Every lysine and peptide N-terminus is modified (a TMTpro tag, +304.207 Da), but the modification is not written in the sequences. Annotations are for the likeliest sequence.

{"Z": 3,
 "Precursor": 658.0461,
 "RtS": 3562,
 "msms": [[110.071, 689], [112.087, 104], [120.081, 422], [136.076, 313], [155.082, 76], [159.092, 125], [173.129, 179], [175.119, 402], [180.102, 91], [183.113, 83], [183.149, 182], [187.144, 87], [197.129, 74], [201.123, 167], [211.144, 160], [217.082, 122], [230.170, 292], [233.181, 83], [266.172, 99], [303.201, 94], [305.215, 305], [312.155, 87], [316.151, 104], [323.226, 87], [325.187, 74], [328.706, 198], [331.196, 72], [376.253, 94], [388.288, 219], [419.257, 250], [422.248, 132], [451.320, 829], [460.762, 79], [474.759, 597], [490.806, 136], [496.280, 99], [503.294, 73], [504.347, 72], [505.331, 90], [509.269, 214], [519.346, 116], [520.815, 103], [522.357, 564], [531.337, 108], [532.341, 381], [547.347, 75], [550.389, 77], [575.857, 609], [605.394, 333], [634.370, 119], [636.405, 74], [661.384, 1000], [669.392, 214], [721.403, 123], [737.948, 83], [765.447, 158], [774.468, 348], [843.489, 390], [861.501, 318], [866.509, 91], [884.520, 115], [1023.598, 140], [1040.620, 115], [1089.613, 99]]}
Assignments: 305.215 (cleaved tag); 316.151 (int SID); 419.257 (b1); 451.320 (y1); 504.347 (a2); 505.331 (y2-NH3); 522.357 (y2); 532.341 (b2); 605.394 (y3-CH4SO); 661.384 (b3); 669.392 (y3); 765.447 (y4-NH3); 774.468 (b4); 843.489 (b5-H2O); 861.501 (b5); 1089.613 (b7)
Putative IDs:
#1 NLEISIDTLM[Oxidation]AK, firm, 99%
Formula: C74[13C]14H152N16[15N]4O27S
Precursor mass error: -2.2 ppm
Intensity explained: 41%
Backbone bonds with an ion: 9 of 11
Organism: Homo sapiens
Order not fixed by the main ion series: I6-D7, T8-L9

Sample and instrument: The sample comes from Homo sapiens. Conditions of this sample: strain: LNCaP; material: nuclear lysate. Protease used: trypsin. MS/MS on Orbitrap Exploris 480, fragmentation by HCD.